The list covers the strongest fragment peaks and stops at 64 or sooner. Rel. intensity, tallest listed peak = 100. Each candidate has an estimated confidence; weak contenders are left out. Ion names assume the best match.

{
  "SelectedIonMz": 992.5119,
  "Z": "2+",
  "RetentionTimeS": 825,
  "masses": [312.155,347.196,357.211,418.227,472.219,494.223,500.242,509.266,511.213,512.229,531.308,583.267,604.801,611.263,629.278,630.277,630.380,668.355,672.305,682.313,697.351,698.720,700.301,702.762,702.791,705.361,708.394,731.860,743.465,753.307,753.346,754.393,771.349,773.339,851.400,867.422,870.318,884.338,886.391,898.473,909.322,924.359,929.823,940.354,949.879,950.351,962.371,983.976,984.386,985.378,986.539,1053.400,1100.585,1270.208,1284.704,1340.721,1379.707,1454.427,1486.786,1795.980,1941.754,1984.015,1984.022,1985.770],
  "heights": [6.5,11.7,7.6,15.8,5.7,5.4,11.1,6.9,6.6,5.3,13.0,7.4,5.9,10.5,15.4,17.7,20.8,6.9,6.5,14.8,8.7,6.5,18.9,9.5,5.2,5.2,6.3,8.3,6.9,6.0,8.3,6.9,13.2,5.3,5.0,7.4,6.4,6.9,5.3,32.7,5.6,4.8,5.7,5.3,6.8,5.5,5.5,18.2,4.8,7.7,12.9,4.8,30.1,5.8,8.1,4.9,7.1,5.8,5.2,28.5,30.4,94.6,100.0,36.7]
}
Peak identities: 312.155 internal PVD | 347.196 y3 | 418.227 y4 | 500.242 b5 | 531.308 y5 | 583.267 internal PVDEAA | 611.263 b6-H2O | 629.278 b6 | 630.380 y6 | 682.313 b7-H2O | 700.301 b7 | 743.465 y7 | 753.346 b8-H2O | 771.349 b8 | 898.473 y17++ | 986.539 y9 | 1100.585 y10 | 1284.704 y12 | 1984.015 parent
Candidates:
1. TSPVDEAALNDQLVLAAEK [99%]
Modifications: none
Formula: C85H142N22O32
Theoretical neutral mass: 1983.0161 Da
Precursor error: -3.4 ppm
Backbone bonds with an ion: 12 of 18
Residues the ladder does not order: T1-S2, P3-D5, D11-Q12, A17-K19

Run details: Proteins were proteolysed with trypsin.